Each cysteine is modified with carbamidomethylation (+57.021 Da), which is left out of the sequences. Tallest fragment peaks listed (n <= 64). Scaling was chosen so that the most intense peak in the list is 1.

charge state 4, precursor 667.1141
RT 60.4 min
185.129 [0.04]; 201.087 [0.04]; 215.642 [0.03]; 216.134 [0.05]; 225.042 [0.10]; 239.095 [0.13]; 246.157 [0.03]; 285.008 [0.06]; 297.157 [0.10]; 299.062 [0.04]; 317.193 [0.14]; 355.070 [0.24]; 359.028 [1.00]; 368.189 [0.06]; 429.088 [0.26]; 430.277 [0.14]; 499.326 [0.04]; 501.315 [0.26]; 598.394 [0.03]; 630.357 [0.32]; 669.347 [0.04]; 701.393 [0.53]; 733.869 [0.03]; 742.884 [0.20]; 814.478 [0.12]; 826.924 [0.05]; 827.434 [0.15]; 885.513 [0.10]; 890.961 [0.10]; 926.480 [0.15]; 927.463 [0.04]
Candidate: SKLAVVAAGGTGGHMFPAQALAEALAAR
Chance of being right: 99%
PTMs: none
Explained intensity: 58%
From protein: UDP-N-acetylglucosamine--N-acetylmuramyl-(pentapeptide) pyrophosphoryl-undecaprenol N-acetylglucosamine transferase (murG, B8H091)
Protein's organism: Caulobacter vibrioides
Measured neutral mass: 2664.427 Da
Fragment assignments: 246.157 [y2], 317.193 [y3], 430.277 [y4], 215.642 [y4²⁺], 501.315 [y5], 630.357 [y6], 701.393 [y7], 814.478 [y8], 885.513 [y9], 827.434 [y16²⁺], 216.134 [b2], 499.326 [b5], 598.394 [b6], 669.347 [b15²⁺], 742.884 [b16²⁺], 826.924 [b18²⁺], 890.961 [b19²⁺], 926.480 [b20²⁺], 185.129 [int LA], 201.087 [int AE], 297.157 [int PAQ]

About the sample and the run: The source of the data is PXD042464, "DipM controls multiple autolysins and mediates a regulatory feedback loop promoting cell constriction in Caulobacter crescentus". Sample origin: Caulobacter vibrioides. The sample: strain: NA1000 derivative; material: cells; extract: anti-FLAG co-immunoprecipitation after formaldehyde crosslinking. The peptides result from digestion with trypsin. Fragmentation by HCD; spectra measured on Q Exactive Plus.